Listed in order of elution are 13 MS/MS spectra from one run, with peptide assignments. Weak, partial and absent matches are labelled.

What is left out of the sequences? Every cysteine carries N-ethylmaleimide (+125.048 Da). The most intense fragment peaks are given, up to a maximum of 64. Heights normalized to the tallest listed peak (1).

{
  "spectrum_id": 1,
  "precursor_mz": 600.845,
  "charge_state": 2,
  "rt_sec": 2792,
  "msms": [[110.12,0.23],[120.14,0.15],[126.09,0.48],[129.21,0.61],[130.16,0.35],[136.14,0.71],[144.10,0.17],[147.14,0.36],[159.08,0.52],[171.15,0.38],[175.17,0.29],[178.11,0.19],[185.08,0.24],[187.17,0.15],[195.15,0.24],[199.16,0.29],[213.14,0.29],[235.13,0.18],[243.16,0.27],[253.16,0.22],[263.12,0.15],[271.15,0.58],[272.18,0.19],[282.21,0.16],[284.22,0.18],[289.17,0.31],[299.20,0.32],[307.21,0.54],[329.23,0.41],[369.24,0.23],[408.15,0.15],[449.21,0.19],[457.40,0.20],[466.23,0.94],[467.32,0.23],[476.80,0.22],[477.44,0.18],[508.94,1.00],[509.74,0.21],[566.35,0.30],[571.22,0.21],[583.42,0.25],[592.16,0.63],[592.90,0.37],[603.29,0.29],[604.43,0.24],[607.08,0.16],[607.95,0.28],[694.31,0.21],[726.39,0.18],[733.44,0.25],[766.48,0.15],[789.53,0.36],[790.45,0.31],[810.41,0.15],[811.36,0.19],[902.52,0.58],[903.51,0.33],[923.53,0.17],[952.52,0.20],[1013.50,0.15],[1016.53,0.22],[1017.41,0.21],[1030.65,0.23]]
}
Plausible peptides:
- [Acetyl]-KQLADETLLK [85%]
Calculated mass: 1199.6762 Da
Cleavages seen: 5 of 9
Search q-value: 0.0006
Fragment annotation:
- 129.21: y1-H2O
- 147.14: y1
- 171.15: b1
- 243.16: y2-NH3
- 271.15: a2
- 282.21: b2-NH3
- 299.20: b2
- 466.23: b4-NH3
- 467.32: b4-NH3 isotope
- 592.16: parent-H2O++
- 603.29: y5
- 789.53: y7
- 810.41: b7-H2O
- 811.36: b7-NH3
- 902.52: y8
- 903.51: y8 isotope
- 923.53: b8-H2O
- 1030.65: y9

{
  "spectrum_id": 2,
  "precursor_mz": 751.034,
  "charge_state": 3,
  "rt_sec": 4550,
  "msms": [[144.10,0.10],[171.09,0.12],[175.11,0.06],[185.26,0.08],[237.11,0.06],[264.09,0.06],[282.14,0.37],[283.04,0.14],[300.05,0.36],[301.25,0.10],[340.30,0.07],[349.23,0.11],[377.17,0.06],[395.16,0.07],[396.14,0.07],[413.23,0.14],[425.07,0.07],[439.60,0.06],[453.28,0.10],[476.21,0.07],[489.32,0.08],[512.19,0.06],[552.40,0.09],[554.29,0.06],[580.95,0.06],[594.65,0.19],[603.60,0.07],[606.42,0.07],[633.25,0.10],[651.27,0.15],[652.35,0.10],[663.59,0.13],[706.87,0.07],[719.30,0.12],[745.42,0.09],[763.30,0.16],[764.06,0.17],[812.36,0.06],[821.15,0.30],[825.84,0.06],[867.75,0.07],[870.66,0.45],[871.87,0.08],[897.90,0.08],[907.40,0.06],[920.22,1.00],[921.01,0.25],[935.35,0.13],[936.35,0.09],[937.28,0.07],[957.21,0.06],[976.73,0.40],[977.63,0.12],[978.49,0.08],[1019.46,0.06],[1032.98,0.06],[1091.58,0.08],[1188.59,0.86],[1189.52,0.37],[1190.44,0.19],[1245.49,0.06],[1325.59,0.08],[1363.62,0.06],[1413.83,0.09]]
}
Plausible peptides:
- [Acetyl]-EQIVVDLSHPGVSEDDQVSR [75%]
Fragment annotation:
- 144.10: a1
- 175.11: y1
- 282.14: b2-H2O
- 300.05: b2
- 395.16: b3-H2O
- 396.14: b3-NH3
- 413.23: b3
- 489.32: y4
- 512.19: b4
- 594.65: y11++
- 651.27: y18+++
- 663.59: y12++
- 706.87: y13++
- 719.30: y6
- 763.30: y14++
- 821.15: y15++
- 870.66: y16++
- 920.22: y17++
- 935.35: y8
- 936.35: y8 isotope
- 976.73: y18++
- 1091.58: y10
- 1188.59: y11
- 1189.52: y11 isotope
- 1325.59: y12

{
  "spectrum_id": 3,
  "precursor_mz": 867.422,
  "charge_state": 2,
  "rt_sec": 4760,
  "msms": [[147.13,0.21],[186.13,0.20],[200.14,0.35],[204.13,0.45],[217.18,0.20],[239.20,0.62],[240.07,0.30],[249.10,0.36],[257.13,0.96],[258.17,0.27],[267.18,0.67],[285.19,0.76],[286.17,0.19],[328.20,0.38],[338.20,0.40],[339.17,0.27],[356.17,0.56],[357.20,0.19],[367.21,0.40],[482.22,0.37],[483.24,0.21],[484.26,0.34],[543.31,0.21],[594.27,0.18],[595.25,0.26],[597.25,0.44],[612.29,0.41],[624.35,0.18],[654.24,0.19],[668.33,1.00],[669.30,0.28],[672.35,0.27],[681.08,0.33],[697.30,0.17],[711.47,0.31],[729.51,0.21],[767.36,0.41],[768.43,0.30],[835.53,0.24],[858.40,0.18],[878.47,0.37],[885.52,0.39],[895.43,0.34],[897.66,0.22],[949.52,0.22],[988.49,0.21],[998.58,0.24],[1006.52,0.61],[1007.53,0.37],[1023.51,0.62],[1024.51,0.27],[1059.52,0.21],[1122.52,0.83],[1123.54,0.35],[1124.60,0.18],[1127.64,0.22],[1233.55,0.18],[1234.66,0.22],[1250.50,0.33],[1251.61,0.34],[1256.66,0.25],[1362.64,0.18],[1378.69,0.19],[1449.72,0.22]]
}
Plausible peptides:
- [Acetyl]-ELAQQVQQVADDYGK [40%]
Fragment annotation:
- 147.13: y1
- 186.13: y2-H2O
- 204.13: y2
- 257.13: a2
- 267.18: b2-H2O
- 285.19: b2
- 328.20: a3
- 338.20: b3-H2O
- 356.17: b3
- 357.20: b3 isotope
- 367.21: y3
- 482.22: y4
- 484.26: b4
- 594.27: b5-H2O
- 595.25: b5-NH3
- 597.25: y5
- 612.29: b5
- 668.33: y6
- 669.30: y6 isotope
- 711.47: b6
- 767.36: y7
- 858.40: parent-H2O++
- 895.43: y8
- 949.52: b8-H2O
- 1023.51: y9
- 1024.51: y9 isotope
- 1122.52: y10
- 1123.54: y10 isotope
- 1233.55: y11-NH3
- 1234.66: b11-H2O
- 1250.50: y11
- 1378.69: y12
- 1449.72: y13

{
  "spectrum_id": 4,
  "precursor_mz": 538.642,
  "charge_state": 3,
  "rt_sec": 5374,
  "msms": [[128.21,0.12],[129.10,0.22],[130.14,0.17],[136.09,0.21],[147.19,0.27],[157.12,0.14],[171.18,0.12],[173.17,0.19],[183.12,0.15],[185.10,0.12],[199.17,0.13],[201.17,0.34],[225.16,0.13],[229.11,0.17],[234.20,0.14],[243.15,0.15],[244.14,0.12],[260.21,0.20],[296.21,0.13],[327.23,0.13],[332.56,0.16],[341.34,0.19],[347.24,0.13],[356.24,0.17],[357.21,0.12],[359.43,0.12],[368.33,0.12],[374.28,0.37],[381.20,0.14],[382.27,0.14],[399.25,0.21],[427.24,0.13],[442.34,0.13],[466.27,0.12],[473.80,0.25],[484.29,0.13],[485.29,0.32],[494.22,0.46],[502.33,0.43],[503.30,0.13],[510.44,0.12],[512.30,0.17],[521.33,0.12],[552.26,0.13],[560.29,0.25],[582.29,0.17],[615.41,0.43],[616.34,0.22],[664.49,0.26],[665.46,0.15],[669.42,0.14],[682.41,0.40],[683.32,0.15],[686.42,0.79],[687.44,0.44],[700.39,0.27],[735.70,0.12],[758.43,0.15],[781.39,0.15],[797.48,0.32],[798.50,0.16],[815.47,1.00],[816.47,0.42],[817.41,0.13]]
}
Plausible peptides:
- [Acetyl]-IKDLSTVEALQNLK [75%]
Fragment annotation:
- 129.10: y1-H2O
- 147.19: y1
- 243.15: y2-NH3
- 260.21: y2
- 356.24: y3-H2O
- 374.28: y3
- 381.20: b3-H2O
- 399.25: b3
- 484.29: y4-H2O or a4
- 485.29: y4-NH3
- 502.33: y4
- 503.30: y4 isotope
- 512.30: b4
- 582.29: b5-NH3
- 615.41: y5
- 616.34: y5 isotope
- 682.41: b6-H2O
- 683.32: b6-H2O isotope
- 686.42: y6
- 687.44: y6 isotope
- 700.39: b6
- 815.47: y7
- 816.47: y7 isotope

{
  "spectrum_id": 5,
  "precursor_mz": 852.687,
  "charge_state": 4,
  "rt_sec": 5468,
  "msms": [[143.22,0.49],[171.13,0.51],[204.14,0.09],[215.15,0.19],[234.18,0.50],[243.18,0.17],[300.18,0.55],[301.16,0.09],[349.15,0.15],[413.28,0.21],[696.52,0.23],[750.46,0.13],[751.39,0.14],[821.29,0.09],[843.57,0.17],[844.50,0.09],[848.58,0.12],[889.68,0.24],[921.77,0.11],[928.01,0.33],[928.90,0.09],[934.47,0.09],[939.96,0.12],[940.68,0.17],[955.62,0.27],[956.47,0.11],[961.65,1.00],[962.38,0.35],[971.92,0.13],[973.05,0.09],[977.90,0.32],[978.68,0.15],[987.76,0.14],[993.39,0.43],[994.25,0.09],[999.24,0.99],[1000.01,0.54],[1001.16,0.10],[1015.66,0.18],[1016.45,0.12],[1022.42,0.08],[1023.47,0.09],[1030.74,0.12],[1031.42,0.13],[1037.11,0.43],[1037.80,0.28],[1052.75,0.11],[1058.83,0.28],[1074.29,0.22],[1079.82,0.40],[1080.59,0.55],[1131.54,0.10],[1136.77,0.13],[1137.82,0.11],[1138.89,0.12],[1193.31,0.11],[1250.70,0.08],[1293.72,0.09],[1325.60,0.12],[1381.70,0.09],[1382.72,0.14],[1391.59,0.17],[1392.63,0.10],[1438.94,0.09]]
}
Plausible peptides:
- GIEILTDM[Oxidation]SRPVELSDRETLLNSATTSLN[Deamidated]SK [35%]
- GIEILTDM[Oxidation]SRPVELSDRETLLN[Deamidated]SATTSLNSK [5%]
Fragment annotation, taking the likeliest candidate:
- 143.22: a2
- 171.13: b2
- 234.18: y2
- 300.18: b3
- 349.15: y3
- 413.28: b4
- 751.39: y7
- 848.58: parent-H2O++++
- 928.01: y25+++
- 961.65: y26+++
- 999.24: y27+++
- 1023.47: y10
- 1037.11: y28+++
- 1079.82: b19++ or y29+++
- 1136.77: b20++
- 1138.89: y21++
- 1193.31: b21++
- 1293.72: b23++
- 1391.59: y25++

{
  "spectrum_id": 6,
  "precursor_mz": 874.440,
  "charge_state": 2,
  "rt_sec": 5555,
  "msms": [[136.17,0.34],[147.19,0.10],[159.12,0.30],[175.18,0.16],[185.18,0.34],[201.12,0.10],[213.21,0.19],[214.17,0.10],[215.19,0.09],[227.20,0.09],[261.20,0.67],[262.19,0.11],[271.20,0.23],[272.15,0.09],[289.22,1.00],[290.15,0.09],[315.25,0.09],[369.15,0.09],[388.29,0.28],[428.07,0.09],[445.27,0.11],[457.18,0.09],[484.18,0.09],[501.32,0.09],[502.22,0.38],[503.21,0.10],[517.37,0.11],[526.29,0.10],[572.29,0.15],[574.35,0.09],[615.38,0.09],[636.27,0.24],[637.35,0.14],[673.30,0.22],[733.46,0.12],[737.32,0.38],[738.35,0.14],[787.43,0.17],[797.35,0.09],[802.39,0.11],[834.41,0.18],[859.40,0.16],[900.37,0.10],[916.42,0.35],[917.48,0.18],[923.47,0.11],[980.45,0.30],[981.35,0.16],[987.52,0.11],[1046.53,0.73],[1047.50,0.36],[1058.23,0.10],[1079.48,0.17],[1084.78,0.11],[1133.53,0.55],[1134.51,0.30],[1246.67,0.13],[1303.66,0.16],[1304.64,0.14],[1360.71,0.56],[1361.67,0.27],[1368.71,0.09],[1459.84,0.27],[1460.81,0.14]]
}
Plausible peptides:
- [Acetyl]-VFVGGLSPDTSEEQIK [60%]
Fragment annotation:
- 147.19: y1
- 261.20: a2
- 271.20: b2-H2O
- 289.22: b2
- 388.29: b3 or y3
- 445.27: b4
- 502.22: b5
- 503.21: b5 isotope
- 517.37: y4
- 615.38: b6
- 733.46: y6
- 834.41: y7
- 987.52: a10
- 1046.53: y9
- 1047.50: y9 isotope
- 1133.53: y10
- 1134.51: y10 isotope
- 1246.67: y11
- 1303.66: y12
- 1304.64: y12 isotope
- 1360.71: y13
- 1361.67: y13 isotope
- 1459.84: y14
- 1460.81: y14 isotope

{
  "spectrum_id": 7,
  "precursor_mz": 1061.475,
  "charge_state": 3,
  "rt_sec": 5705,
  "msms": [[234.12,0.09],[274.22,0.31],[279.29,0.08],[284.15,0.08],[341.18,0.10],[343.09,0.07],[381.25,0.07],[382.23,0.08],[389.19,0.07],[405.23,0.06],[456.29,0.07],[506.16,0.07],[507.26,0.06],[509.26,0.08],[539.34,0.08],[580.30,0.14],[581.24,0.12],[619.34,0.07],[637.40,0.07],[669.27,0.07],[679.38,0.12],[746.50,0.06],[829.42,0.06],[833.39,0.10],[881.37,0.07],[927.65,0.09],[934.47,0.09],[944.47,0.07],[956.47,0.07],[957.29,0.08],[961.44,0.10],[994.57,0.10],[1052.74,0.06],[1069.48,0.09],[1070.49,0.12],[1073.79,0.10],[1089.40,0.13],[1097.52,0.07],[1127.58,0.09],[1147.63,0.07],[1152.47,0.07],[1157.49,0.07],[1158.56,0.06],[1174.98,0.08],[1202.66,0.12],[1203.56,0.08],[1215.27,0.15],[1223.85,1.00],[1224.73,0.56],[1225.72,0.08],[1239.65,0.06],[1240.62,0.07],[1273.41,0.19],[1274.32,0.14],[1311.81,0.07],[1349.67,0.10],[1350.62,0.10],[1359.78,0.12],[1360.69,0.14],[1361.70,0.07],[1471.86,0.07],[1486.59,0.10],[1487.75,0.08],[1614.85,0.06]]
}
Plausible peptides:
- YDGSTIVPGEQGAEYQHFIQQCTDDVR picked at isotope +1 [95%]
Calculated mass: 3180.4095 Da
Cleavages seen: 11 of 26
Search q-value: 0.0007
Protein's organism: Homo sapiens
Fragment annotation:
- 274.22: y2
- 389.19: y3
- 405.23: b4-H2O
- 506.16: b5-H2O
- 619.34: b6-H2O
- 637.40: b6
- 679.38: y16+++
- 833.39: y6 or b8
- 944.47: y7-NH3
- 961.44: y7
- 1089.40: y8
- 1147.63: b11
- 1174.98: y19++ or b21++
- 1202.66: y9
- 1203.56: y9 isotope
- 1223.85: y20++
- 1273.41: y21++
- 1349.67: y10
- 1350.62: y10 isotope
- 1486.59: y11
- 1487.75: y11 isotope
- 1614.85: y12

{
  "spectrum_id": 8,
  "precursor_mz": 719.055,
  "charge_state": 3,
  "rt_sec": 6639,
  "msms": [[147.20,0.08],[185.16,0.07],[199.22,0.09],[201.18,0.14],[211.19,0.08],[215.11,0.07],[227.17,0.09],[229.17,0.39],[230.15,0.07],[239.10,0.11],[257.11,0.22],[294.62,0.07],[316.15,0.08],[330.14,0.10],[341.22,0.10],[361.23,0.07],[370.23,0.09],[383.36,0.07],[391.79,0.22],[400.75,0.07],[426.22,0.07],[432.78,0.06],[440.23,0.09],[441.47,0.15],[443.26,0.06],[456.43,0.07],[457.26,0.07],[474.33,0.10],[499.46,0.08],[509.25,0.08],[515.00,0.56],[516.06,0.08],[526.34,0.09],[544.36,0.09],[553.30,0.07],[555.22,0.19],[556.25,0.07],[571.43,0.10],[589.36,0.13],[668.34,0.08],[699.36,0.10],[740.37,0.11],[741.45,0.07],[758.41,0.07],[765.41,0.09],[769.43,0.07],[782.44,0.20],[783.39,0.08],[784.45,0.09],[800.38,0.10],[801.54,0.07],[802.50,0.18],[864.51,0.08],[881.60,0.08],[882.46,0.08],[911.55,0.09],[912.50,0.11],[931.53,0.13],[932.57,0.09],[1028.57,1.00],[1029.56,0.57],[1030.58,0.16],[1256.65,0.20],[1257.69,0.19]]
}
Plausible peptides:
- [Acetyl]-TILSNQTVDIPENVDITLK [85%]
Calculated mass: 2154.1420 Da
Cleavages seen: 12 of 18
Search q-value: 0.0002
Protein's organism: Homo sapiens
Fragment annotation:
- 147.20: y1
- 229.17: a2
- 239.10: b2-H2O
- 257.11: b2
- 361.23: y3
- 370.23: b3
- 400.75: b7++
- 456.43: y4-H2O
- 474.33: y4
- 515.00: y9++
- 553.30: b5-H2O
- 589.36: y5
- 668.34: b12-H2O++
- 699.36: b6
- 782.44: b7-H2O
- 800.38: b7
- 802.50: y7
- 931.53: y8
- 932.57: y8 isotope
- 1028.57: y9
- 1029.56: y9 isotope
- 1256.65: y11
- 1257.69: y11 isotope

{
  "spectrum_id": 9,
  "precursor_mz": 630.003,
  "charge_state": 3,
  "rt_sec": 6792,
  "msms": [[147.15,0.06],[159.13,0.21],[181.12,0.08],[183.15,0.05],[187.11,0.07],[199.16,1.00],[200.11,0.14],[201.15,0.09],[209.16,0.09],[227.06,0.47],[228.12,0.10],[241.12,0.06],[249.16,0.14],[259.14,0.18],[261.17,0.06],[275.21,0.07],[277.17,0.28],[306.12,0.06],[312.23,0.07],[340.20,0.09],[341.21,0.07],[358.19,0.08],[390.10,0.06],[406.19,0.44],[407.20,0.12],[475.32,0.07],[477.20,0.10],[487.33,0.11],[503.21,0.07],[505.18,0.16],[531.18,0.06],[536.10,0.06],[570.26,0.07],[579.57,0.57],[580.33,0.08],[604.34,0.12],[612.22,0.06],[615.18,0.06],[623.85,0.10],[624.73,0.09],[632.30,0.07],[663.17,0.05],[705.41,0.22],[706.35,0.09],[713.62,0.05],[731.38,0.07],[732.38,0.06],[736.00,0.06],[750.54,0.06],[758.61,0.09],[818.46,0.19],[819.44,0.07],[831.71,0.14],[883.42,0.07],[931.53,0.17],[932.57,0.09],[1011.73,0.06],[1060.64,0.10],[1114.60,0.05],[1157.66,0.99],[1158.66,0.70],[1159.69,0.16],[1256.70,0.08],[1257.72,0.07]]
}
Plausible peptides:
- [Acetyl]-ALFEEVPELLTEAEKK [75%]
Fragment annotation:
- 147.15: y1
- 199.16: a2
- 209.16: b2-H2O
- 227.06: b2
- 275.21: y2
- 475.32: y4
- 503.21: b4
- 579.57: y10++
- 604.34: y5
- 632.30: b5
- 705.41: y6
- 706.35: y6 isotope
- 731.38: b6
- 818.46: y7
- 819.44: y7 isotope
- 831.71: y14++
- 931.53: y8
- 932.57: y8 isotope
- 1060.64: y9
- 1157.66: y10
- 1158.66: y10 isotope
- 1256.70: y11
- 1257.72: y11 isotope

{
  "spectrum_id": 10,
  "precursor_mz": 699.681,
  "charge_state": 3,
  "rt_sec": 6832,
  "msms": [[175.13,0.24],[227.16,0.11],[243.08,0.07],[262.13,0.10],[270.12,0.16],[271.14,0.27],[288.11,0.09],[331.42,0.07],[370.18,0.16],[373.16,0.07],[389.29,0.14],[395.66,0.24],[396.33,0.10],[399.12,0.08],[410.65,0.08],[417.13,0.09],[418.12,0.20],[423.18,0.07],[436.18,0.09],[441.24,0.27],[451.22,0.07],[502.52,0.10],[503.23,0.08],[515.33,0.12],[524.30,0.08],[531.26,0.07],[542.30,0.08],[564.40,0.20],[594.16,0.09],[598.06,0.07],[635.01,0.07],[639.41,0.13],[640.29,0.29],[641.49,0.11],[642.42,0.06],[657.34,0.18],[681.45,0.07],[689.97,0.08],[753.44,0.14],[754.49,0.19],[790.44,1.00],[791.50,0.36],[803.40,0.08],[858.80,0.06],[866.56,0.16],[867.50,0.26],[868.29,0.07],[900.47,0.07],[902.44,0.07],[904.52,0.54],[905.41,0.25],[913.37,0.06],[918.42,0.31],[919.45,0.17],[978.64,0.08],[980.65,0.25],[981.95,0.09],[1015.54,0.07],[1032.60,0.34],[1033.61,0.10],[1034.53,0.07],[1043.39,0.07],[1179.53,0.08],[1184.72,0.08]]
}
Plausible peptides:
- [Acetyl]-LDVATDNFFQNPELYIR [80%]
Fragment annotation:
- 175.13: y1
- 243.08: a2
- 270.12: y2-H2O
- 271.14: b2
- 288.11: y2
- 370.18: b3
- 423.18: b4-H2O
- 441.24: b4
- 542.30: b5
- 564.40: y4
- 657.34: b6
- 753.44: b7-H2O
- 790.44: y6
- 791.50: y6 isotope
- 900.47: b8-H2O
- 904.52: y7
- 918.42: b8
- 919.45: b8 isotope
- 1015.54: y8-NH3
- 1032.60: y8
- 1033.61: y8 isotope
- 1179.53: y9

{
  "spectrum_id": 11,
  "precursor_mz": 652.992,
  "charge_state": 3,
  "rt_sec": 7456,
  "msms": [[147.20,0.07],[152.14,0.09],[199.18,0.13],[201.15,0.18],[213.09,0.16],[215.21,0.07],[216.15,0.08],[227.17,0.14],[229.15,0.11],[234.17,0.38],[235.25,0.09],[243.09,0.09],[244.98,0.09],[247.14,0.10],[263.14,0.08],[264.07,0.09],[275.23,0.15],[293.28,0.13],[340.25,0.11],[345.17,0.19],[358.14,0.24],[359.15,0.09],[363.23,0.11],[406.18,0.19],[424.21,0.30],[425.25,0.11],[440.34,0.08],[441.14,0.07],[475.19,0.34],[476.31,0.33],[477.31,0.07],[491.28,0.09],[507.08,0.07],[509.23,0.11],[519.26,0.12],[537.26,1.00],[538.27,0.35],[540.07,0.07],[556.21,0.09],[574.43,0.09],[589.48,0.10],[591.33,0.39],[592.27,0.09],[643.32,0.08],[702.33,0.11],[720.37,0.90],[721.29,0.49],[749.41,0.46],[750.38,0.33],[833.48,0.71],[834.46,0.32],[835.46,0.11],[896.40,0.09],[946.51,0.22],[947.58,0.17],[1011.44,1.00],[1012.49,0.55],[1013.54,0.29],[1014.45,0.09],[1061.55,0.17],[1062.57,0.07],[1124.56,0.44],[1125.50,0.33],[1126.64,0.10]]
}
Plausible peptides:
- [Acetyl]-HLMLPDFDLLEDIESK [85%]
Calculated mass: 1955.9550 Da
Cleavages seen: 12 of 15
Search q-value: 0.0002
Protein's organism: Homo sapiens
Fragment annotation:
- 152.14: a1
- 213.09: b3++
- 216.15: y2-H2O
- 234.17: y2
- 275.23: b2-H2O
- 293.28: b2
- 345.17: y3-H2O
- 363.23: y3
- 406.18: b3-H2O
- 424.21: b3
- 425.25: b3 isotope
- 476.31: y4
- 477.31: y4 isotope
- 519.26: b4-H2O
- 537.26: b4
- 538.27: b4 isotope
- 591.33: y5
- 592.27: y5 isotope
- 720.37: y6
- 721.29: y6 isotope
- 749.41: b6
- 833.48: y7
- 834.46: y7 isotope
- 896.40: b7
- 946.51: y8
- 1011.44: b8
- 1012.49: b8 isotope
- 1061.55: y9
- 1062.57: y9 isotope
- 1124.56: b9
- 1125.50: b9 isotope

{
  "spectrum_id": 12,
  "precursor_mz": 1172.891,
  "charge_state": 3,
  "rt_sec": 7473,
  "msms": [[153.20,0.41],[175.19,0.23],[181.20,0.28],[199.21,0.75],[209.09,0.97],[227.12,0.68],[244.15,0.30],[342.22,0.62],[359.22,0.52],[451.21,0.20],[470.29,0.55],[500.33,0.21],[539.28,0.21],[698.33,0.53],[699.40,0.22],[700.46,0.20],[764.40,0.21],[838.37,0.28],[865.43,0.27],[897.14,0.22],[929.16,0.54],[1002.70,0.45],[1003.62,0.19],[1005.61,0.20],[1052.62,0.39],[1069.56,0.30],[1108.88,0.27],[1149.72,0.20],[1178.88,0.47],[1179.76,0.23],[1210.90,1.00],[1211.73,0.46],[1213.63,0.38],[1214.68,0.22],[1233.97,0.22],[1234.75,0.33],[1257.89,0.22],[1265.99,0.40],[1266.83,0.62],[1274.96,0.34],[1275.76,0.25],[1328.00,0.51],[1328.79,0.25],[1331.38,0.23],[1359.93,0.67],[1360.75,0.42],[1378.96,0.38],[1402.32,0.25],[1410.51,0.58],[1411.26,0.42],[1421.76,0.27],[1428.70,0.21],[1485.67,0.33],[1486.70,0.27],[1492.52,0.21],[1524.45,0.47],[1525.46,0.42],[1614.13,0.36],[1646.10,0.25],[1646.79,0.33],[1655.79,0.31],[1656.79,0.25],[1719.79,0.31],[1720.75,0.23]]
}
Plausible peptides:
- [Acetyl]-LADQCTGLQGFLVFHSFGGGTGSGFTSLLM[Oxidation]ER [85%]
Calculated mass: 3515.6490 Da
Cleavages seen: 20 of 31
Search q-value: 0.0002
Fragment annotation:
- 175.19: y1
- 199.21: a2
- 227.12: b2
- 342.22: b3
- 451.21: y3
- 470.29: b4
- 698.33: b5
- 699.40: b5 isotope
- 764.40: y6
- 838.37: b7-H2O
- 865.43: y7
- 929.16: y18++
- 1002.70: y19++
- 1069.56: y9
- 1108.88: y21++
- 1210.90: y23++
- 1213.63: y11
- 1214.68: y11 isotope
- 1274.96: y24++
- 1331.38: y25++
- 1359.93: y26++
- 1410.51: y27++
- 1428.70: y14
- 1485.67: y15
- 1486.70: y15 isotope
- 1524.45: y28++
- 1646.10: y30++
- 1719.79: y17
- 1720.75: y17 isotope

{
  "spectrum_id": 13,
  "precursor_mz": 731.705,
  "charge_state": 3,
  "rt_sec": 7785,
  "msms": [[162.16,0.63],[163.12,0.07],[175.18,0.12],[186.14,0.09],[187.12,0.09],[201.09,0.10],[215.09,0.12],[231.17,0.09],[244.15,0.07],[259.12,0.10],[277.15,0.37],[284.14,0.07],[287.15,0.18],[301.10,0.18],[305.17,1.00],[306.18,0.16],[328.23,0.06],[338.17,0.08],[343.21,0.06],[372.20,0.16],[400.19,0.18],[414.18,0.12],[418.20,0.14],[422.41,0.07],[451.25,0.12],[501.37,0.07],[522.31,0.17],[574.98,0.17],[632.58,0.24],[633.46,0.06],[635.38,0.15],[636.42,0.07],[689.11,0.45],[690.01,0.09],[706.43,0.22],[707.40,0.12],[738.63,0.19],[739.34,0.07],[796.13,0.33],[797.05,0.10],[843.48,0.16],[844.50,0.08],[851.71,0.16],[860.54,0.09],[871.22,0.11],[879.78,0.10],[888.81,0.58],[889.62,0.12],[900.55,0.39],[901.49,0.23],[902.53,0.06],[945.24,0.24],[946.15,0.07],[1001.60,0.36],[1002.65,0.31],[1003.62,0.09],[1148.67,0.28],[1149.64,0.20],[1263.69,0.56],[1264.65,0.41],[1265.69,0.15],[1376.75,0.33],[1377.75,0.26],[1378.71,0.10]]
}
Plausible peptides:
- [Acetyl]-FDLGQDVIDFTGHALALYR [75%]
Fragment annotation:
- 162.16: a1
- 175.18: y1
- 277.15: a2
- 287.15: b2-H2O
- 305.17: b2
- 338.17: y2
- 400.19: b3-H2O
- 418.20: b3
- 422.41: y7++
- 451.25: y3
- 501.37: y9++
- 522.31: y4
- 574.98: y10++
- 632.58: y11++
- 635.38: y5
- 636.42: y5 isotope
- 689.11: y12++
- 706.43: y6
- 707.40: y6 isotope
- 738.63: y13++
- 796.13: y14++
- 843.48: y7
- 844.50: y7 isotope
- 888.81: y16++
- 900.55: y8
- 901.49: y8 isotope
- 945.24: y17++
- 1001.60: y9
- 1148.67: y10
- 1149.64: y10 isotope
- 1263.69: y11
- 1264.65: y11 isotope
- 1376.75: y12
- 1377.75: y12 isotope

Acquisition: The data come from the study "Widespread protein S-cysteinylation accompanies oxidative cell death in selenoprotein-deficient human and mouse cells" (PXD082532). The study's record names Homo sapiens and Mus musculus. Peptides were generated by digestion with trypsin. Instrument: Orbitrap Fusion Lumos, HCD. Fragment m/z values are accurate only to about 0.5.